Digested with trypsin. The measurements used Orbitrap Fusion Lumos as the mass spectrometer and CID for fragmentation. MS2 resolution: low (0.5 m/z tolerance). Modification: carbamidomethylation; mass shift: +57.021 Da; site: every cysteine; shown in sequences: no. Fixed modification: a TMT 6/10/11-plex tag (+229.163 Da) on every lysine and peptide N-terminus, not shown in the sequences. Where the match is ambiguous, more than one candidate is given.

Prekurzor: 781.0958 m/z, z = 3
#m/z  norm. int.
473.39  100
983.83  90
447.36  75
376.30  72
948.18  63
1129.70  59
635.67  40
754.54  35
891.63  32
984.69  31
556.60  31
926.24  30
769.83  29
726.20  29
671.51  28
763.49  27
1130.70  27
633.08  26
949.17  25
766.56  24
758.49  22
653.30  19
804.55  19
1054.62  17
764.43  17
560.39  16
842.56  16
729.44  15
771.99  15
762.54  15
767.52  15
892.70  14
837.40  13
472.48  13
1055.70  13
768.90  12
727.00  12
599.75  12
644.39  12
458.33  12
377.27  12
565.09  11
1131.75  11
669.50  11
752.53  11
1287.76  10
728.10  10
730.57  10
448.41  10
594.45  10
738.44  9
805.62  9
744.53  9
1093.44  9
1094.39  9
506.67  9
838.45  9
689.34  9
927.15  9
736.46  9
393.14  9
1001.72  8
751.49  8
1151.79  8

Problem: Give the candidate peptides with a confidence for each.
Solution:
  GTPLMLSTVSAYSDELAK (0.99)

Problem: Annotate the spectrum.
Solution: 376.30 is y1 | 377.27 is y1 M+1 | 447.36 is y2 | 448.41 is y2 M+1 | 556.60 is b9-H2O²⁺ | 560.39 is y3 | 635.67 is b11-H2O²⁺ | 644.39 is b11²⁺ | 671.51 is y4-H2O | 689.34 is y4 | 726.20 is b12²⁺ | 729.44 is b5 | 804.55 is y5 | 805.62 is y5 M+1 | 842.56 is b6 | 891.63 is y6 or b15²⁺ | 948.18 is b16²⁺ | 983.83 is b17²⁺ | 1054.62 is y7 | 1055.70 is y7 M+1 | 1129.70 is b9 | 1130.70 is b9 M+1 | 1287.76 is b11

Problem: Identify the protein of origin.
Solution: ATPase (Synpcc7942_0181, Q31RV6), residues 211 to 228.

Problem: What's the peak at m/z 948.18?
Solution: m/z 948.18 is identified as b16²⁺, representing the first 16 residues (GTPLMLSTVSAYSDEL), charge 2+.

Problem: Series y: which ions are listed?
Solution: y1, y2, y3, y4, y5 and y7.

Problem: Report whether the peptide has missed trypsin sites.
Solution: There are none.